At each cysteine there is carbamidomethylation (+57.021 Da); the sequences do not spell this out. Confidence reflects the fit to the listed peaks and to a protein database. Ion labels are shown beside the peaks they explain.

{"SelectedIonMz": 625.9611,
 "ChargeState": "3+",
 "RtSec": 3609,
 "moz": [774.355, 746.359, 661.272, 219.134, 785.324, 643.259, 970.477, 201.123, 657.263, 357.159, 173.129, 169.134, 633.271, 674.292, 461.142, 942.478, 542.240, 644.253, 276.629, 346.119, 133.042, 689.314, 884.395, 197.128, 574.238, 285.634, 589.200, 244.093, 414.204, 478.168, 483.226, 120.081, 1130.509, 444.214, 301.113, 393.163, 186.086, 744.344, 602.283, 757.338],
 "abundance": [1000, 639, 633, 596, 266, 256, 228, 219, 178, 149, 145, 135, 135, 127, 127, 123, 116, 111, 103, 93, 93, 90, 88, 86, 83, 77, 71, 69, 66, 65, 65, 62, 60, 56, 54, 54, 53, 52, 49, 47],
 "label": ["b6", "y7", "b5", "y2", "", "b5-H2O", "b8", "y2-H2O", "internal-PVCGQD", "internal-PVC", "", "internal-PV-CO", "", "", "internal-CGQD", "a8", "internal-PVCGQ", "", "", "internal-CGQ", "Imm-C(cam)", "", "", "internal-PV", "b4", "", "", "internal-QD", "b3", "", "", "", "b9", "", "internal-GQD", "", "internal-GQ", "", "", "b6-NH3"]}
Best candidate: RQECSIPVCGQDQVTV
Estimated probability: 90%
Could also be: none
Modified residues: only the fixed ones | Calculated monoisotopic mass: 1874.8615 Da | Explained intensity: 76% | Bonds covered: 7 of 15 | From protein: Prothrombin (F2, P00734) | Position in protein: 178-193 | Protein's organism: Homo sapiens | Order not fixed by the main ion series: R1-E3, P7-V8, G10-V14, T15-V16

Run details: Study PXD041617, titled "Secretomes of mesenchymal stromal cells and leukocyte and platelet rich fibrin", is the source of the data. Species: Homo sapiens. Sample conditions: material: L-PRF conditioned medium; extract: conditioned medium, 3 kDa ultrafiltration. Cleavage enzyme: trypsin. The instrument was LTQ Orbitrap Elite, and the fragmentation method was HCD.